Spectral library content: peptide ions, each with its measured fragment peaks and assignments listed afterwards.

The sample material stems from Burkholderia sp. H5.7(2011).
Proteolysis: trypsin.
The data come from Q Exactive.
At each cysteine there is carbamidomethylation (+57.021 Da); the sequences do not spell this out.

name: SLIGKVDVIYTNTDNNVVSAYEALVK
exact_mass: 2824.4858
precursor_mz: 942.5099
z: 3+
peak_mz: [201.124,213.162,216.099,246.182,303.661,303.699,314.173,359.268,400.220,430.304,522.218,559.341,598.389,612.376,635.309,713.417,722.413,725.463,734.370,775.431,793.443,812.487,880.480,925.577,979.548,989.553,1078.631,1079.603,1088.638,1115.575,1189.674,1190.661,1192.643,1306.700,1307.686,1421.733,1443.744,1619.779]
I: [21,4,13,5,15,5,4,6,5,15,7,5,14,19,6,7,9,7,14,5,8,30,78,33,100,5,25,5,26,5,7,5,6,7,6,7,6,5]
ann: ["b2","int VI","int TN","y2",null,null,"int VDV","y3","int GKVD","y4",null,"y5","b6",null,null,"b7","y6",null,null,"y7-H2O","y7","b8","y8","b9","y9",null,"y10",null,"b10",null,"b11",null,"y11","y12",null,"y13",null,"y15-NH3"]
Estimated confidence: secure, 99%

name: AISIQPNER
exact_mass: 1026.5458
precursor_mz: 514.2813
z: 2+
peak_mz: [72.082,84.045,84.081,86.097,87.056,101.072,102.055,110.072,115.087,116.071,129.103,141.102,147.113,157.134,158.093,169.097,171.077,171.113,173.129,173.146,175.119,185.129,201.124,208.142,218.151,240.134,242.113,242.150,254.150,272.161,296.129,303.669,304.161,305.134,313.156,322.160,329.182,339.240,357.249,364.237,367.235,379.196,401.177,455.221,456.254,469.773,470.276,470.769,490.949,498.230,505.271,517.306,549.282,616.354,625.306,626.290,643.316,651.867,756.401,757.395,825.424,826.405,843.434,1033.589]
I: [4,6,4,69,3,10,1,1,1,1,11,5,4,95,1,5,2,1,30,1,15,33,13,3,5,3,2,5,19,16,1,3,3,2,10,1,5,5,1,1,6,4,4,1,1,3,3,2,2,11,3,1,1,3,8,14,48,3,19,10,1,4,100,3]
ann: [null,"imm. E-H2O",null,"imm. L/I","imm. N","imm. Q","imm. E",null,null,null,null,null,null,"a2","y1-NH3",null,null,null,"int IS-CO",null,"y1","b2","int IS",null,null,null,null,"int IQ","b3-H2O","b3",null,null,"y2",null,"y5-H2O(2+)","y5(2+)","int SIQ",null,null,null,"b4-H2O",null,"y3-NH3",null,null,null,null,null,null,"y4-NH3","parent-H2O(2+)",null,null,null,"y5-H2O","y5-NH3","y5",null,"y6",null,"y7-H2O","y7-NH3","y7",null]
Estimated confidence: secure, 99%

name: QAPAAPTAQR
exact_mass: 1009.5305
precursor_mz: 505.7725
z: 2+
peak_mz: [70.066,72.081,74.061,84.045,84.082,86.097,89.072,101.071,102.055,110.072,112.087,115.087,119.082,129.103,141.102,147.113,155.081,158.092,166.050,169.098,172.108,175.119,182.128,183.077,183.112,200.103,200.137,209.479,230.114,240.134,244.165,245.123,283.175,311.172,312.171,331.194,351.166,354.213,382.208,390.208,391.212,406.225,413.216,425.731,430.242,461.251,488.229,489.207,489.760,501.278,510.264,554.281,554.790,559.274,559.612,572.315,618.331,643.353,682.853,714.390,767.410,782.888,794.417,811.443]
I: [51,4,6,5,5,4,40,3,4,7,2,2,2,10,25,3,4,2,11,42,4,10,3,37,7,45,1,2,3,24,4,3,5,17,3,2,2,5,10,5,14,44,8,2,31,2,1,3,2,22,2,3,3,4,1,30,3,61,3,34,3,4,2,100]
ann: ["imm. P",null,"imm. T","imm. Q-NH3",null,null,null,"a1",null,null,"imm. R-NH3",null,null,null,"int AP-CO",null,null,"y1-NH3",null,"int AP","a2","y1",null,"b2-NH3",null,"b2",null,null,null,"int APA",null,null,null,"int APAA",null,null,"b4-NH3",null,null,null,null,"y8(2+)",null,null,null,null,null,null,null,null,null,null,null,null,null,"y5",null,"y6",null,"y7",null,null,"y8-NH3","y8"]
Estimated confidence: probable, 95%

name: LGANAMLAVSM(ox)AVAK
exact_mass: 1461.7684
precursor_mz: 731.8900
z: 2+
peak_mz: [120.081,129.102,136.076,147.112,171.113,175.119,185.128,185.164,186.087,199.106,201.087,207.113,207.898,218.150,235.108,242.149,243.109,257.125,265.116,283.142,293.112,303.214,303.676,311.172,314.145,350.159,356.192,364.148,382.209,388.257,394.742,410.202,427.228,428.159,465.247,466.193,482.273,513.248,527.210,541.241,563.362,622.326,625.309,625.808,657.390,721.394,728.422,771.455,788.476,791.348,792.432,841.517,905.509,935.543,938.419,972.565,998.520,999.529,1036.546,1037.562,1098.609,1107.583,1183.632,1227.647]
I: [24,12,44,4,15,19,4,4,4,4,4,30,15,11,44,8,5,4,7,8,5,4,4,4,12,4,4,37,20,3,9,12,10,4,10,4,4,3,4,9,4,17,4,8,8,14,13,4,100,12,32,16,34,33,4,16,3,8,26,4,24,9,4,14]
ann: [null,"y1-H2O",null,"y1","b2",null,null,null,null,null,null,null,null,"y2",null,"b3","int GAN","int ANA",null,null,null,null,null,null,"int GANA",null,"b4",null,null,"y4",null,"b5-NH3","b5",null,null,null,null,null,null,"b6-NH3",null,"y6",null,null,"y7-CH4SO","y7",null,null,null,null,"y8","y9-CH4SO","y9",null,null,null,null,null,"y10",null,null,"y11",null,null]
Estimated confidence: secure, 99%